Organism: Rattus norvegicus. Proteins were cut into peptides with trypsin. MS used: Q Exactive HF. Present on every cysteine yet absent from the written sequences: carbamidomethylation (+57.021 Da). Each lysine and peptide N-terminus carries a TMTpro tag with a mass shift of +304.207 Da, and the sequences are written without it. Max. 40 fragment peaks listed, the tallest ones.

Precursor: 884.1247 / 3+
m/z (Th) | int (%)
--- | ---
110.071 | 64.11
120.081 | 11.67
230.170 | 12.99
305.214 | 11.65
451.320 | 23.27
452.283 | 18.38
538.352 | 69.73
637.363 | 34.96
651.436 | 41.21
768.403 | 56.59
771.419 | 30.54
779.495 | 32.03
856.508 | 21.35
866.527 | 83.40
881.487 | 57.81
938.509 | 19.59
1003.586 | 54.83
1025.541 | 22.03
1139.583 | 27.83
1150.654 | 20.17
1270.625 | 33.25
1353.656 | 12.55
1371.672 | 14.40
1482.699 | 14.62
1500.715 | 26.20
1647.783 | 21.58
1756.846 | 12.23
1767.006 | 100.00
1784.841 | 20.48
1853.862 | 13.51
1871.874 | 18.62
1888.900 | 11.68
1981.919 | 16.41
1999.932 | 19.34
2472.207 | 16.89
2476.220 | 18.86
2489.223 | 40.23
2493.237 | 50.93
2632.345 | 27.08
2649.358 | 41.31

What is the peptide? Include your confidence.
FGQMLGSNMTEFHSQISK (confidence 99%)

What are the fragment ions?
* 110.071 = imm(H)
* 120.081 = imm(F)
* 305.214 = tag ion
* 451.320 = y1
* 452.283 = b1
* 538.352 = y2
* 637.363 = b3
* 651.436 = y3
* 768.403 = b4
* 779.495 = y4
* 866.527 = y5
* 881.487 = b5
* 938.509 = b6
* 1003.586 = y6
* 1025.541 = b7
* 1139.583 = b8
* 1150.654 = y7
* 1270.625 = b9
* 1353.656 = b10-H2O
* 1371.672 = b10
* 1482.699 = b11-H2O
* 1500.715 = b11
* 1647.783 = b12
* 1756.846 = a13
* 1784.841 = b13
* 1853.862 = b14-H2O
* 1871.874 = b14
* 1981.919 = b15-H2O
* 1999.932 = b15

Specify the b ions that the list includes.
b1, b3, b4, b5, b6, b7, b8, b9, b10, b11, b12, b13, b14 and b15.

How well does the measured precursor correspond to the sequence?
Theoretical m/z 884.1253; mass error -0.7 ppm.

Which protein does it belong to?
Cytoplasmic dynein 1 heavy chain 1 (Dync1h1, P38650), residues 1129 to 1146; the same sequence is also encoded elsewhere (other genes: 1).